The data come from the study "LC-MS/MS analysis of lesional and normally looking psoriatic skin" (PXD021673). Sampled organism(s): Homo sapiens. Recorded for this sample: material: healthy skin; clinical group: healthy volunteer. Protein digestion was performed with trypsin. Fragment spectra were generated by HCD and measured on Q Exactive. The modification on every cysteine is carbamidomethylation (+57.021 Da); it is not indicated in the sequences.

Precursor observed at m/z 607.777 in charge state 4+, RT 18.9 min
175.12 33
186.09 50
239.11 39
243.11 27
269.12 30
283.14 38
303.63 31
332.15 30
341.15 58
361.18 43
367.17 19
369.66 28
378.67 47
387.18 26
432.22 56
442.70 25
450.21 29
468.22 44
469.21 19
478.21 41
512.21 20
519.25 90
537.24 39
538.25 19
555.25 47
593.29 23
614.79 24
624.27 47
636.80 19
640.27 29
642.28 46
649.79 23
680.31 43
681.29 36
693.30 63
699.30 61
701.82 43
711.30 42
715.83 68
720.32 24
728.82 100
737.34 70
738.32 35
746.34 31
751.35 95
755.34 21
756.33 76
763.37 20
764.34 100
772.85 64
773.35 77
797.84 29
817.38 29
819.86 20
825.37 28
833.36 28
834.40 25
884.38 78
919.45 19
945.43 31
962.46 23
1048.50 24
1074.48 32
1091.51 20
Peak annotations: y1 +R at 175.12; y3 +GE at 361.18; y4 +A at 432.22; y5 +S at 519.25; y7 +R[+0.9840]S at 763.37; y8 +A at 834.40; y9 +Q at 962.46; y10 +E at 1091.51; y11 2+ +H at 614.79; y13 2+ +SS at 701.82; y14 2+ +A at 737.34; y15 2+ +A at 772.85; y23 3+ at 764.34; b2 +HT at 239.11; b3 +Q at 367.17; b4 +T at 468.22; b5 +S at 555.25; b6 +S at 642.28; b7 +G at 699.30; b8 +G at 756.33; b8 2+ at 378.67; b9 +Q at 884.38; b9 2+ at 442.70; b10 2+ +A at 478.21; b16 2+ at 797.84; b17 2+ +A at 833.36; y7-NH3 at 746.34; y8-NH3 at 817.38; y9-NH3 at 945.43; y10-NH3 at 1074.48; y12-NH3 2+ at 649.79; y13-NH3 2+ at 693.30; y14-NH3 2+ at 728.82; b4-H2O at 450.21; b5-H2O at 537.24; b5-H2O 2+ at 269.12; b6-H2O at 624.27; b7-H2O at 681.29; b7-H2O 2+ at 341.15; b8-H2O 2+ at 369.66; internal GQ at 186.09; internal GGQ at 243.11; y15 2+ M+1 at 773.35
Possible peptides:
* HTQTSSGGQAASSHEQAR[+0.9840]SSAGER 90%
Elemental formula: C93H150N36O41 | Calculated monoisotopic mass: 2427.0759 Da | Matched intensity: 74% | Bond coverage: 20 of 23 | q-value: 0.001 | Protein match: Filaggrin (FLG, P20930) | Taxon: Homo sapiens | Observed mass: 2427.079 Da | Order taken from the database: R18-S19, G22-E23